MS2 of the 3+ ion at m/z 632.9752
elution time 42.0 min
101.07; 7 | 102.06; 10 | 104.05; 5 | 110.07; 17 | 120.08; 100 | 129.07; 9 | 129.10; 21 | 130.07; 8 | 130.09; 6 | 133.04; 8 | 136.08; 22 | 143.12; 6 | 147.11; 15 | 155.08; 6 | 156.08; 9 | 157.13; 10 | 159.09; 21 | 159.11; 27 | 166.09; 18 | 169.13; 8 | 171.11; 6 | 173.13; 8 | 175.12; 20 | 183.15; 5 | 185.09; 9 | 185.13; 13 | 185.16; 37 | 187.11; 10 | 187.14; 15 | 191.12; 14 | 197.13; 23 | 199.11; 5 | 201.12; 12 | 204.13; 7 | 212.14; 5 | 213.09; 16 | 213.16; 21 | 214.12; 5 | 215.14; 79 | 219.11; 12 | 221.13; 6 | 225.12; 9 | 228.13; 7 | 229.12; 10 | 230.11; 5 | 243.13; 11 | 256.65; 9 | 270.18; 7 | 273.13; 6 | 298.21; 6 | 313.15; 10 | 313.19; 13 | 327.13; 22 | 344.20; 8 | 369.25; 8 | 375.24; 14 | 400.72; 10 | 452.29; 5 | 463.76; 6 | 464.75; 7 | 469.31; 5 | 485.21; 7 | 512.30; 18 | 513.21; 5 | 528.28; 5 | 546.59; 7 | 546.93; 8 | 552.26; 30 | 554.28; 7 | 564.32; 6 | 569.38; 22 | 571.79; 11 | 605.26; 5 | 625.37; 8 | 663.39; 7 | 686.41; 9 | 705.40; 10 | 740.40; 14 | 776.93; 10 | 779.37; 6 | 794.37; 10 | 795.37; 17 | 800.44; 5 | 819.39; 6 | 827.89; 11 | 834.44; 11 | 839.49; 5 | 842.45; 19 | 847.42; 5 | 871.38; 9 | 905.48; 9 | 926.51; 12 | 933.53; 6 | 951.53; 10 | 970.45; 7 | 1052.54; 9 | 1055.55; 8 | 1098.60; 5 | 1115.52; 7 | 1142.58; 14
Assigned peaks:
175.12 y1
375.24 y3
512.30 y4
256.65 y4++
625.37 y5
313.19 y5++
740.40 y6
926.51 y8
463.76 y8++
1055.55 y9
528.28 y9++
1142.58 y10
571.79 y10++
779.37 y13++
827.89 y14++
552.26 y14+++
243.13 b2
819.39 y14-NH3++
225.12 b2-H2O
102.06 a1
215.14 a2
327.13 PDN internal
513.21 PDNW internal
110.07 imm(H)
159.09 imm(W)
Assignment: EIPDNWSESVDIHSLR
Confidence in the match: very high, 99%
Other candidates: none close
Modifications: none
Chemical formula: C82H125N23O29
Precursor error: +1.3 ppm
Matched intensity: 31%
Bond coverage: 10 of 15
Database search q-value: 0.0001
Neutral mass: 1895.904 Da
Residues the ladder does not order: E1-I2, D4-W6, S9-V10, S14-L15

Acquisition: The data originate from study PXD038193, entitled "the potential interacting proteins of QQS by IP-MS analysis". Sample organism: Arabidopsis thaliana. Sample details: material: anthers; time: flower stage 12-15; genotype: wild type; extract: anti-FLAG immunoprecipitation. Protein digestion was performed with trypsin. Note that the data were acquired on LTQ with HCD fragmentation.